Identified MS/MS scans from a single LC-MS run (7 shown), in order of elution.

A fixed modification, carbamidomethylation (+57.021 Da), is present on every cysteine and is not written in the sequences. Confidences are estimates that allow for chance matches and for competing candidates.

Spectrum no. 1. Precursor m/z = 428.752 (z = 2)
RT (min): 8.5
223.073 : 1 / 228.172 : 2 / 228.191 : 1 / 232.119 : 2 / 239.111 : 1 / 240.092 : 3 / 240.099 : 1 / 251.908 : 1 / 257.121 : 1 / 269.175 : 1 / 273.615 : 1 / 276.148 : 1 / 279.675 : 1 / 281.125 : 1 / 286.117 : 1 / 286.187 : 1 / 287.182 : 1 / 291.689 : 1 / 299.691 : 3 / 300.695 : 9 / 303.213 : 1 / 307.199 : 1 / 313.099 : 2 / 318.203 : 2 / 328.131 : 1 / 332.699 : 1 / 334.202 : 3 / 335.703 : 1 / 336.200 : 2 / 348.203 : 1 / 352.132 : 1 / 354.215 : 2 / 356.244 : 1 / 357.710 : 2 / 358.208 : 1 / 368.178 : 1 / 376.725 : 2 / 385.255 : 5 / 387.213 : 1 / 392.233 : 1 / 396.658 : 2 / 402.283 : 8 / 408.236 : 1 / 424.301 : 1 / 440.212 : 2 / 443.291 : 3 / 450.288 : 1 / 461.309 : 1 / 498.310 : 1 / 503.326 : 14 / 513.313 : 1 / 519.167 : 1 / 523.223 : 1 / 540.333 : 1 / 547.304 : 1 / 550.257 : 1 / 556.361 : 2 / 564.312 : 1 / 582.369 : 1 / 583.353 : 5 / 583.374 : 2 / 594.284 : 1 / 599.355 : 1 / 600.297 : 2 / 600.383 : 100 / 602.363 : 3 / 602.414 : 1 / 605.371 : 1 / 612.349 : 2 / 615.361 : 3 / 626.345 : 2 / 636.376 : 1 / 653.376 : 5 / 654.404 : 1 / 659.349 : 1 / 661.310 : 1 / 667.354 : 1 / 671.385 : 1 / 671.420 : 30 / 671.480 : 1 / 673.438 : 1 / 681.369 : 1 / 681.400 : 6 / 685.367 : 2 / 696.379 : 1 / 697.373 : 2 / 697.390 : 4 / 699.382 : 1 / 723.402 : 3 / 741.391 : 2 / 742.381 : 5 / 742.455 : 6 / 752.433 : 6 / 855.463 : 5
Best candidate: NAAPTVKR, 0.99
Mods: none; Chemical formula: C36H65N13O11; Matched intensity: 57%; Source protein: Aldehyde dehydrogenase (CCNA_00424, A0A0H3C6U9); Residues: 234-241; Precursor neutral mass: 855.489 Da; Order taken from the database: K7-R8
Ions assigned: internal VK at 228.172, b(3)-H2O at 239.111, b(3)-NH3 at 240.099, b(3) at 257.121, y(2)-NH3 at 286.187, y(5)-H2O++ at 291.689, y(5)++ at 300.695, y(2) at 303.213, y(3)-NH3 at 385.255, y(3) at 402.283, y(4) at 503.326, y(5)-H2O at 582.369, y(5)-NH3 at 583.353, y(5) at 600.383, y(6) at 671.420, y(7) at 742.455

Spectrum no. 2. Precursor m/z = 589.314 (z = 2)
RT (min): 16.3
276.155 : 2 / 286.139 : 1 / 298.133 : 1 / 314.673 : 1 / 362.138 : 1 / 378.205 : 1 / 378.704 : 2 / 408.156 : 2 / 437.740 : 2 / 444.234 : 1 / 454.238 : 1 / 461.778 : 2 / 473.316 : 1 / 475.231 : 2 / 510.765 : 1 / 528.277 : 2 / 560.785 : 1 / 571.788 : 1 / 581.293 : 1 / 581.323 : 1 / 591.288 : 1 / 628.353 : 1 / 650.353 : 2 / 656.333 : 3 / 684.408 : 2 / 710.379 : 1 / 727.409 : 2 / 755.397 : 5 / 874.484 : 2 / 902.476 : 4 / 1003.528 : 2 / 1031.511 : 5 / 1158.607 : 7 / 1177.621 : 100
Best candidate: IEREQVFEK, 0.90
Mods: none; Chemical formula: C52H84N14O17; Matched intensity: 77%; Source protein: DNA polymerase I (polA, A0A0H3CCK5); Residues: 179-187; Precursor neutral mass: 1176.613 Da; Order taken from the database: I1-E4
Ions assigned: y(2) at 276.155, b(6)++ at 378.205, b(4) at 528.277, y(5) at 650.353, b(5) at 656.333, a(6) at 727.409, b(6) at 755.397, b(7) at 902.476, b(8) at 1031.511, parent at 1177.621

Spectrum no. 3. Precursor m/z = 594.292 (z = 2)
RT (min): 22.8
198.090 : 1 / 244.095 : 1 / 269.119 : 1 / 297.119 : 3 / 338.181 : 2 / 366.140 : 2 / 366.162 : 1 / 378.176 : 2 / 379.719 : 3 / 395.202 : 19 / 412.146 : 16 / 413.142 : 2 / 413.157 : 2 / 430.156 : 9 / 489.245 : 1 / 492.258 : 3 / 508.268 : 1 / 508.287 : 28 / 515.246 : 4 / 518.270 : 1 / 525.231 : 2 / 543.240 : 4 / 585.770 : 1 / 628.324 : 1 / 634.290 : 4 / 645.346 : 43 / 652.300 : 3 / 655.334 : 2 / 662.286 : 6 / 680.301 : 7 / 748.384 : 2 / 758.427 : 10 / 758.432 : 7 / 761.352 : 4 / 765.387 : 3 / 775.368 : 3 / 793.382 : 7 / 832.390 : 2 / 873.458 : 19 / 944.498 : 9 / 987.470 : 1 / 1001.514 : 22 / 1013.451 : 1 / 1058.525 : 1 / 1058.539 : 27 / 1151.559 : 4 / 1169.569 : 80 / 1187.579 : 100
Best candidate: EGGADIHLGYR, 0.99
Mods: none; Chemical formula: C51H78N16O17; Matched intensity: 74%; Source protein: Lipid A 3-O-deacylase PagL (CCNA_03202, A0A0H3CBQ1); Residues: 55-65; Precursor neutral mass: 1186.569 Da; Order taken from the database: Y10-R11
Ions assigned: b(3) at 244.095, b(4)-H2O at 297.119, y(2) at 338.181, y(3)-NH3 at 378.176, y(6)++ at 379.719, y(3) at 395.202, b(5)-H2O at 412.146, b(5) at 430.156, y(9)-H2O++ at 492.258, y(4) at 508.287, a(6) at 515.246, b(6)-H2O at 525.231, b(6) at 543.240, y(5)-NH3 at 628.324, y(5) at 645.346, a(7) at 652.300, b(7)-H2O at 662.286, b(7) at 680.301, y(6) at 758.432, a(8) at 765.387, b(8)-H2O at 775.368, b(8) at 793.382, b(9)-H2O at 832.390, y(7) at 873.458, y(8) at 944.498, y(9) at 1001.514, y(10) at 1058.539, parent at 1187.579

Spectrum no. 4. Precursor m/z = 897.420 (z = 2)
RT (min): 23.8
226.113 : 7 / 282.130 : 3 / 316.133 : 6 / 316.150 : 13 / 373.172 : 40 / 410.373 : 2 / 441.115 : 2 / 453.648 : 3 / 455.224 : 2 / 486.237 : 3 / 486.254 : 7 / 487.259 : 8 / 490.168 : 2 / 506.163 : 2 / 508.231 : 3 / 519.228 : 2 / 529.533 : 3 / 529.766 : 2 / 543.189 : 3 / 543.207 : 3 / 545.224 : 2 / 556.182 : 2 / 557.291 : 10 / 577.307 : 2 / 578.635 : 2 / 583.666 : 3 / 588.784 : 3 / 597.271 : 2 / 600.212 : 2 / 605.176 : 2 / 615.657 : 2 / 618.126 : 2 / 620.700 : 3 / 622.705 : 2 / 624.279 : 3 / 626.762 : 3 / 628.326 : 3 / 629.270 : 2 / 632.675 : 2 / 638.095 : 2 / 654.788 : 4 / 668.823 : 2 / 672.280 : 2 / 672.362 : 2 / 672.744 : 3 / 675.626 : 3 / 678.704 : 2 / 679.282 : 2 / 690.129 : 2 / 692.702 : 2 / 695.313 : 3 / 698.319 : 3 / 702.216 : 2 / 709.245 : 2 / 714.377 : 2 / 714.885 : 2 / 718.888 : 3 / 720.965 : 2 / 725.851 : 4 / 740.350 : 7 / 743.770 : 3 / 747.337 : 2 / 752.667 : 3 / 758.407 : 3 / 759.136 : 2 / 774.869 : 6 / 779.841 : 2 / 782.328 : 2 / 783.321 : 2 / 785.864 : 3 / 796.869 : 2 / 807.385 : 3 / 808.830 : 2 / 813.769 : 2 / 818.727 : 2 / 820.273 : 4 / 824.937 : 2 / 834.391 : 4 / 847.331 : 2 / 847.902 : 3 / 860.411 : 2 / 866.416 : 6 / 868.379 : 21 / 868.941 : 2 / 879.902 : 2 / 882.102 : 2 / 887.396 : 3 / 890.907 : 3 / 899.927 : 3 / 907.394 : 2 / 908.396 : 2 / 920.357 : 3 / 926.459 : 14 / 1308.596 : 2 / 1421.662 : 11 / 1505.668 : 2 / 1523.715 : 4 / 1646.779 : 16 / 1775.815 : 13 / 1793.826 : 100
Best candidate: SSAPSDSHVPSNAALGPAE, 0.99
Mods: none; Chemical formula: C74H116N22O30; Matched intensity: 51%; Source protein: Melibiose carrier protein (CCNA_01822, A0A0H3C8W4); Residues: 452-470; Precursor neutral mass: 1792.825 Da; Order taken from the database: S1-A3, P4-D6, S7-V9, P10-N12, P17-A18
Ions assigned: y(3) at 316.150, y(4) at 373.172, y(5) at 486.254, b(6) at 545.224, y(6) at 557.291, y(7) at 628.326, b(14)++ at 654.788, y(16)++ at 774.869, b(9) at 868.379, y(10) at 926.459, b(14) at 1308.596, b(15) at 1421.662, b(18) at 1646.779, parent at 1793.826

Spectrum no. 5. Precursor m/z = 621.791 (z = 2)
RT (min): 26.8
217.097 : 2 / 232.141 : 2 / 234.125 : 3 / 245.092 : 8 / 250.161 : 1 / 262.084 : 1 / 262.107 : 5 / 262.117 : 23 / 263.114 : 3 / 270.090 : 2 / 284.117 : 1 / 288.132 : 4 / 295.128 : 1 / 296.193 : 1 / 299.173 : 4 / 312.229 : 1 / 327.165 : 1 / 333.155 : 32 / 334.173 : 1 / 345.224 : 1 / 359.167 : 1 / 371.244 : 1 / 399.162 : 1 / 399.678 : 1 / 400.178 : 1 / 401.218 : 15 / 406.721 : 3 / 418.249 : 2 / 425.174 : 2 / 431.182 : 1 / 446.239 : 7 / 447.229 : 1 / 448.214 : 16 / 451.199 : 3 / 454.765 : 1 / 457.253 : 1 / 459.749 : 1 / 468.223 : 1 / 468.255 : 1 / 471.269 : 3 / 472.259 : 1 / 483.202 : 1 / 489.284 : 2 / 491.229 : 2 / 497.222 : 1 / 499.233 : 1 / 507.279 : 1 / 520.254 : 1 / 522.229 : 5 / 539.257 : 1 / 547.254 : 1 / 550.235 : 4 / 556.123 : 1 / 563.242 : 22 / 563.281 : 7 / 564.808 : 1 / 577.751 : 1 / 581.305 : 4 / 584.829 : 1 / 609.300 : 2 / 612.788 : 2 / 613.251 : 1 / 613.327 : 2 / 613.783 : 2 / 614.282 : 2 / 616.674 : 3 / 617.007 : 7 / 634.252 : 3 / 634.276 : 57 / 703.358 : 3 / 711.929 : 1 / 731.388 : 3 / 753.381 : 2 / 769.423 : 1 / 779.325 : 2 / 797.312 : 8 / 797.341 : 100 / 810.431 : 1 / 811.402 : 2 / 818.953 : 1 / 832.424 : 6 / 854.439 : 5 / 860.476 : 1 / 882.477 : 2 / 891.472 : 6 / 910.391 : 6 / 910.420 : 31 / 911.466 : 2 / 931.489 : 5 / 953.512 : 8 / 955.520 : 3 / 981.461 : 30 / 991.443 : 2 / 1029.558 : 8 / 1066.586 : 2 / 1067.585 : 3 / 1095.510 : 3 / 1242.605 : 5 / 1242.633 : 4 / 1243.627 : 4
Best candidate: FNALYADTDGR, 0.99
Mods: none; Chemical formula: C54H79N15O19; Matched intensity: 62%; Source protein: Poly(A) polymerase/tRNA-nucleotidyltransferase (CCNA_00413, A0A0H3C6S6); Residues: 128-138; Precursor neutral mass: 1241.567 Da; Order taken from the database: T8-D9, G10-R11
Ions assigned: y(2) at 232.141, a(2) at 234.125, b(2)-NH3 at 245.092, b(2) at 262.117, internal NAL at 299.173, b(3) at 333.155, y(4)-NH3 at 431.182, b(4) at 446.239, y(4) at 448.214, y(9)++ at 491.229, y(10)-H2O++ at 539.257, y(5) at 563.242, a(5) at 581.305, b(5) at 609.300, parent-H2O++ at 612.788, y(6) at 634.276, y(7)-H2O at 779.325, y(7) at 797.341, y(8) at 910.420, y(9) at 981.461, y(10) at 1095.510
Likely also present: VLVVTNQSGIGR (2+), giving b(3) at 312.229, y(3) at 345.224, y(8) at 832.424, y(9) at 931.489

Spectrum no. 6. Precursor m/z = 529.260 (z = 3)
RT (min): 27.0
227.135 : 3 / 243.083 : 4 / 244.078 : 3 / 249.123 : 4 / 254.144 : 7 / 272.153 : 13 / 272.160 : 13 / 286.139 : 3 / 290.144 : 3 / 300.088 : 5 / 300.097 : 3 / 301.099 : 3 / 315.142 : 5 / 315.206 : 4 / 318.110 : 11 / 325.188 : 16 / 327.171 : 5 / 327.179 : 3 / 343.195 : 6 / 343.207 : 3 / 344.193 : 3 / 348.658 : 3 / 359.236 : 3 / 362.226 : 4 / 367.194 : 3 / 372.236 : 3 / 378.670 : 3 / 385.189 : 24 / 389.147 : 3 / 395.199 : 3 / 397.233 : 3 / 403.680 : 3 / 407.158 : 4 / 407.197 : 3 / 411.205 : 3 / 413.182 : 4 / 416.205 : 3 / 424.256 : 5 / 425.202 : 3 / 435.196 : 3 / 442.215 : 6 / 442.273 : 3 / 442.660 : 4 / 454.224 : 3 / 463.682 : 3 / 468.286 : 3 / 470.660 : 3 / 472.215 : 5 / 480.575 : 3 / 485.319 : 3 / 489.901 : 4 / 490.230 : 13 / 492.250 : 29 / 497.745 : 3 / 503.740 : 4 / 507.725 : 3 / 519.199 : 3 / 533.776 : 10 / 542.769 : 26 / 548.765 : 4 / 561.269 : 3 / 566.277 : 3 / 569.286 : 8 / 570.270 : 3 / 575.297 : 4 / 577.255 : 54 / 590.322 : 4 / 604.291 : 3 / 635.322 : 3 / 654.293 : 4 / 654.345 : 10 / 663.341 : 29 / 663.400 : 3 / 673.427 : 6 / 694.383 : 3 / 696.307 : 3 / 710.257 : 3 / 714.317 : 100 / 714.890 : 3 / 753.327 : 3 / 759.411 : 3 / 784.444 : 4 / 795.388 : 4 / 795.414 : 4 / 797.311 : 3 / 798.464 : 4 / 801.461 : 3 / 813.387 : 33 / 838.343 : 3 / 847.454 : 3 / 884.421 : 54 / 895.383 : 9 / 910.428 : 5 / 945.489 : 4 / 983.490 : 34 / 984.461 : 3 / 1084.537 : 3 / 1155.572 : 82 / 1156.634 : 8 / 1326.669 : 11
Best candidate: EMGIATVAVHSEADR, 0.99
Mods: none; Chemical formula: C65H108N20O24S; Matched intensity: 63%; Source protein: Biotin carboxylase (CCNA_01961, A0A0H3CAS3); Residues: 23-37; Precursor neutral mass: 1584.758 Da; Order taken from the database: E1-M2, E12-A13, D14-R15
Ions assigned: b(2)-H2O at 243.083, internal ATV at 272.160, y(2) at 290.144, b(3)-H2O at 300.097, b(3) at 318.110, internal GIAT at 343.195, y(6)-H2O++ at 348.658, y(7)++ at 407.197, b(4)-H2O at 413.182, y(4)-H2O at 472.215, y(4) at 490.230, y(9)++ at 492.250, y(10)-H2O++ at 533.776, y(10)++ at 542.769, y(11)-H2O++ at 569.286, y(5) at 577.255, b(12)-H2O++ at 604.291, y(13)-H2O++ at 654.345, y(13)++ at 663.341, y(6)-H2O at 696.307, y(6) at 714.317, y(7)-H2O at 795.388, y(7) at 813.387, y(8) at 884.421, y(9) at 983.490, y(10) at 1084.537, y(11) at 1155.572

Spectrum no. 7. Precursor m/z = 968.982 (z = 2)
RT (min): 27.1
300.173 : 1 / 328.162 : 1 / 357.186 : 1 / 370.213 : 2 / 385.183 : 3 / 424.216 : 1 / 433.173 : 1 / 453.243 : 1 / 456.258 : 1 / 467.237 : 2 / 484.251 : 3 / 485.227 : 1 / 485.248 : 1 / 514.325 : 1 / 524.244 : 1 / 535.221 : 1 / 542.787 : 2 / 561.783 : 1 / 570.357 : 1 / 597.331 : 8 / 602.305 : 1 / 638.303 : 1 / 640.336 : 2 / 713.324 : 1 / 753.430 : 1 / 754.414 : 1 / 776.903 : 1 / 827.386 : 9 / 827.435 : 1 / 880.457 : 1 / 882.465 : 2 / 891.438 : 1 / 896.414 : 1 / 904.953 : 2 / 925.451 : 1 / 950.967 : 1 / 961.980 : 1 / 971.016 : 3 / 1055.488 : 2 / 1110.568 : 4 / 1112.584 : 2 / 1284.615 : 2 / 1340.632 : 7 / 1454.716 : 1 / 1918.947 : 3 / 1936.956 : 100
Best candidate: VGGGNVIGVEEVPESETHK, 0.90
Mods: none; Chemical formula: C82H133N23O31; Matched intensity: 77%; Source protein: UTP--glucose-1-phosphate uridylyltransferase (CCNA_03752, A0A0H3CCD6); Residues: 160-178; Precursor neutral mass: 1935.949 Da; Order taken from the database: V1-N5, G8-V9, E11-V12, P13-K19
Ions assigned: internal GGNV at 328.162, a(5) at 357.186, b(5) at 385.183, a(6) at 456.258, b(6) at 484.251, b(7) at 597.331, y(6)-NH3 at 713.324, b(9) at 753.430, y(14)++ at 776.903, y(7) at 827.386, b(10) at 882.465, y(9) at 1055.488, b(12) at 1110.568, y(12) at 1340.632, parent at 1936.956

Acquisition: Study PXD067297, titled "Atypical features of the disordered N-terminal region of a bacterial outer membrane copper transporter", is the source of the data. Sample: Caulobacter vibrioides NA1000. Sample conditions: strain: NA1000; medium: PYE. Proteolysis: trypsin. The instrument was timsTOF Pro.